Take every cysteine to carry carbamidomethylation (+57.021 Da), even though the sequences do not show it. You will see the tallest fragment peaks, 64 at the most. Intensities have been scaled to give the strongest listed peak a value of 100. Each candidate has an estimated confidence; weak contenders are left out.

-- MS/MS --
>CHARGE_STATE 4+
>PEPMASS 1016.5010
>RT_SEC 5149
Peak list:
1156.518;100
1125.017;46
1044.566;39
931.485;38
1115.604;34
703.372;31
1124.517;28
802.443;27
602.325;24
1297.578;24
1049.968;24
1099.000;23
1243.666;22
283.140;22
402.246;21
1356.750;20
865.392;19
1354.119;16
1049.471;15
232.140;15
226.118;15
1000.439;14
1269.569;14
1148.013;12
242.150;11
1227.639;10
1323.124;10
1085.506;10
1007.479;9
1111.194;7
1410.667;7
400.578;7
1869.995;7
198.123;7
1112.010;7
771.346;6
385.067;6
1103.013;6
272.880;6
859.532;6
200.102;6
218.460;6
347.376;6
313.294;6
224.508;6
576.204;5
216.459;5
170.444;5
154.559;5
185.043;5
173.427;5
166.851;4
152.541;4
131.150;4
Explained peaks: 198.12 -> int PQ-CO, 200.10 -> int QA, 226.12 -> int PQ, 232.14 -> y_2, 242.15 -> int IQ, 283.14 -> int PQG, 402.25 -> y_4, 602.33 -> y_6, 703.37 -> y_7, 771.35 -> b_20+++, 802.44 -> y_8, 865.39 -> b_23+++, 931.49 -> y_9, 1044.57 -> y_10, 1049.47 -> b_18++, 1049.97 -> b_18++ 13C, 1099.00 -> b_19++, 1115.60 -> y_11, 1148.01 -> b_20-NH3++, 1156.52 -> b_20++, 1243.67 -> y_12, 1297.58 -> b_23++, 1354.12 -> b_24++, 1356.75 -> y_13, 1410.67 -> b_25++
Best match: NFDNM[+15.9949]REDEGLADRATFVVDPQGIIQAIEVTAEGIGR
Conf.: 90%
Molecular formula: C173H276N50O61S; Theoretical neutral mass: 4061.9753 Da; Bond coverage: 14 of 36; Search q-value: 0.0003; Protein's organism: Escherichia coli; Residues whose order the peaks leave open: N1-V18, P21-G23, A32-E33, G34-I35, G36-R37

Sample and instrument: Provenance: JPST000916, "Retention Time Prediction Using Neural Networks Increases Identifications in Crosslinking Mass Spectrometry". Organism(s): Escherichia coli. The protein sample was treated with trypsin for digestion. Measured on Q Exactive.